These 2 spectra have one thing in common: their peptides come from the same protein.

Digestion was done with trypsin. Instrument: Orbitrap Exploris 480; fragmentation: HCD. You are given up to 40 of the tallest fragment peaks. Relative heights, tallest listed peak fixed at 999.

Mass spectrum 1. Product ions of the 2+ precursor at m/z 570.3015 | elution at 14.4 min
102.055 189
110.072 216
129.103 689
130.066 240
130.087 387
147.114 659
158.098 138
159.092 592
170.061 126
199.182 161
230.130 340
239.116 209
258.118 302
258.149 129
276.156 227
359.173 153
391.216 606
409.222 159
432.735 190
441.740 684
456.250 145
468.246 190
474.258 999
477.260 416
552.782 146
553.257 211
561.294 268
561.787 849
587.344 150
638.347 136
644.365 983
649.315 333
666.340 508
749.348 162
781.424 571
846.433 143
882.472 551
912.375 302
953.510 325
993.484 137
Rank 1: WATHGLPTEK
How sure: 99%
Next best: none in contention
Peaks accounted for: {"147.11": "y1", "276.16": "y2", "474.26": "y4", "587.34": "y5", "644.37": "y6", "781.42": "y7", "391.22": "y7++", "882.47": "y8", "441.74": "y8++", "953.51": "y9", "477.26": "y9++", "359.17": "b3", "553.26": "b5", "666.34": "b6", "993.48": "b9", "129.10": "y1-H2O", "130.09": "y1-NH3", "258.15": "y2-H2O", "456.25": "y4-H2O", "432.74": "y8-H2O++", "846.43": "b8-H2O", "230.13": "a2", "638.35": "a6", "561.29": "p-H2O++", "561.79": "p-NH3++", "239.12": "int. TH", "409.22": "int. THGL", "102.06": "immonium E", "110.07": "immonium H", "159.09": "immonium W"}

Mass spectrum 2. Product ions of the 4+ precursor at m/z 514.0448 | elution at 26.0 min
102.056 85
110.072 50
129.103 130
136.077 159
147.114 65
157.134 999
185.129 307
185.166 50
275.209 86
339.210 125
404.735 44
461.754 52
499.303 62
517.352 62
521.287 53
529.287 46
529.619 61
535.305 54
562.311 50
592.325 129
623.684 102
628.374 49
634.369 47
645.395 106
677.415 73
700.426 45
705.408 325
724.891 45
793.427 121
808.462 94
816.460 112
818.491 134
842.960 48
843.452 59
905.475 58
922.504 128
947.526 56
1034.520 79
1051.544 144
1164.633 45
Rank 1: AIALVHNGIIENYQEIKK
How sure: 99%
Next best: none in contention
Peaks accounted for: {"147.11": "y1", "275.21": "y2", "645.40": "y5", "808.46": "y6", "404.74": "y6++", "922.50": "y7", "461.75": "y7++", "1051.54": "y8", "1164.63": "y9", "724.89": "y12++", "793.43": "y13++", "529.29": "y13+++", "842.96": "y14++", "562.31": "y14+++", "623.68": "y16+++", "185.13": "b2", "129.10": "y1-H2O", "628.37": "y5-NH3", "905.48": "y7-NH3", "1034.52": "y8-NH3", "157.13": "a2", "102.06": "immonium E", "110.07": "immonium H", "136.08": "immonium Y", "529.62": "y13+++ isotope"}

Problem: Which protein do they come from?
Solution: Glutamine--fructose-6-phosphate aminotransferase [isomerizing] (glmS, A0A4P6HLN2, Solidesulfovibrio carbinolicus).

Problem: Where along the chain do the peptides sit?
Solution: WATHGLPTEK (75-84), AIALVHNGIIENYQEIKK (95-112).

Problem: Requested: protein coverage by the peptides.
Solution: 28 of its 607 residues (5%).